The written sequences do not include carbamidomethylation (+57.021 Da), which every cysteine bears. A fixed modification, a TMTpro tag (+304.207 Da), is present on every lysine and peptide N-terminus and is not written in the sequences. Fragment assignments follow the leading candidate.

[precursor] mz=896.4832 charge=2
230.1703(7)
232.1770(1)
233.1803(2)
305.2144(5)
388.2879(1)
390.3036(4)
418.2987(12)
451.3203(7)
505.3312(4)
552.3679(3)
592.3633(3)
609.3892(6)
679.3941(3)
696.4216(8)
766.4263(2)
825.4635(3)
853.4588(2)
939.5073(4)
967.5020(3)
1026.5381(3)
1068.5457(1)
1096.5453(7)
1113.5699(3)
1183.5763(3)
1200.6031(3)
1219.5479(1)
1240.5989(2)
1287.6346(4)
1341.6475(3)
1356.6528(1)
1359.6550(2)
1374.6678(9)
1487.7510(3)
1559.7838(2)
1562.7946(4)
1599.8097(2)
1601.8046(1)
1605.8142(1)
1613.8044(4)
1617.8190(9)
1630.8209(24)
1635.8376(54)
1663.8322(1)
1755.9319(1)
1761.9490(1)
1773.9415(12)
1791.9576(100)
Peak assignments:
305.2144	whole tag
390.3036	a1
418.2987	b1
451.3203	y1
505.3312	b2
552.3679	y2
592.3633	b3
609.3892	y3
679.3941	b4
696.4216	y4
766.4263	b5
825.4635	y5
853.4588	b6
939.5073	y6
967.5020	b7
1026.5381	y7
1068.5457	a8
1096.5453	b8
1113.5699	y8
1183.5763	b9
1200.6031	y9
1240.5989	b10
1287.6346	y10
1341.6475	b11
1356.6528	y11-18
1374.6678	y11
1791.9576	precursor
Best hit: LSSSSSNESGTK
Estimated probability: 99%
Other candidates: none close
Modifications: only the fixed ones
Chemical formula: C61[13C]14H128N16[15N]4O29
Theoretical neutral mass: 1790.9507 Da
Precursor error: +0.6 ppm
Share of listed intensity explained: 61%
Stretches of unproven order: none

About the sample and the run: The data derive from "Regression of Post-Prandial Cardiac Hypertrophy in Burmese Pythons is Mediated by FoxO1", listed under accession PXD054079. Organism of origin: Python bivittatus. Conditions of this sample: material: heart ventricle tissue; mixed: pooled feeding timepoints (TMT multiplex). Proteins were proteolysed with trypsin. Spectra were acquired on Q Exactive HF-X. These are deconvoluted peaks, so an ion of higher charge, the precursor included, can appear at its 1+ m/z.